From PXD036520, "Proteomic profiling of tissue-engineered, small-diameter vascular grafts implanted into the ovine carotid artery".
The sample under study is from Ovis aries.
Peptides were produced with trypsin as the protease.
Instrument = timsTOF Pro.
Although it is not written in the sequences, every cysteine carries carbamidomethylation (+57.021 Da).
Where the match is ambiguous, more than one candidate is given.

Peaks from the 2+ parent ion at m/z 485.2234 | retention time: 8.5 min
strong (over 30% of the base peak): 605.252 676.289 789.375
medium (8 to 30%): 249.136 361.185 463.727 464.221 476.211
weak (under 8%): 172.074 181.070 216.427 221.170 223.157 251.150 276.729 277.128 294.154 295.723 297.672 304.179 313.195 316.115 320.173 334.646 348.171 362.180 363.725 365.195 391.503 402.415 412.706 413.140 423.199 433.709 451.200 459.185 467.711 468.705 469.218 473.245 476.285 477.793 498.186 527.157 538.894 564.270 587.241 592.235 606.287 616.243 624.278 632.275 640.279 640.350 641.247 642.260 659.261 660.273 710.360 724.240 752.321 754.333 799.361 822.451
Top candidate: (carb)-HIAEDADR [85%] / something unlisted [15%]
Modifications: carbamylation on the N-terminus; Elemental formula: C38H60N14O16; Mass error: +1.1 ppm; Share of listed intensity explained: 63%; Cleavages seen: 5 of 7; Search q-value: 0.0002; Neutral mass: 968.432 Da; Order taken from the database: A6-R8
Assignments:
181.070 → b1
294.154 → b2
316.115 → internal AED
361.185 → y3
365.195 → b3
459.185 → y4-NH3
476.211 → y4
587.241 → y5-H2O
605.252 → y5
659.261 → y6-NH3
676.289 → y6
789.375 → y7